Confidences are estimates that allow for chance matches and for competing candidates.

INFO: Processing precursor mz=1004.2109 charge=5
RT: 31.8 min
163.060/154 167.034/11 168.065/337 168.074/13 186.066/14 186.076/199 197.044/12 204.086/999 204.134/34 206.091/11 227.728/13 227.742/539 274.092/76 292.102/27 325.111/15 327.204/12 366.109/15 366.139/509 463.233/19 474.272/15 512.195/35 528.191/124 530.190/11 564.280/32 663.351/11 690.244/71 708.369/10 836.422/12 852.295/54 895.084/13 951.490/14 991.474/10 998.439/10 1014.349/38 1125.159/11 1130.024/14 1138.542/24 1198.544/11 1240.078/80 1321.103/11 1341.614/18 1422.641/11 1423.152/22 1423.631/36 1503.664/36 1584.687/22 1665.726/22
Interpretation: VINFYAGANQSMNVTC[+57.0215]VGK carrying about 2944 Da of N-glycan of unsettled composition
Estimated confidence: 90%
Peak identities: 168.065: HexNAc-2H2O, 186.076: HexNAc-H2O, 204.086: HexNAc, 204.134: y2, 274.092: NeuAc-H2O, 292.102: NeuAc, 327.204: b3, 366.139: HexHexNAc, 463.233: y4, 474.272: b4, 512.195: HexHexNAcFuc, 528.191: Hex2HexNAc, 564.280: y5, 663.351: y6, 708.369: b6, 836.422: b8, 1138.542: Y1²⁺, 1240.078: Y2²⁺, 1321.103: Y3²⁺

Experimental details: Digestion was done with trypsin. The fragments were produced by HCD.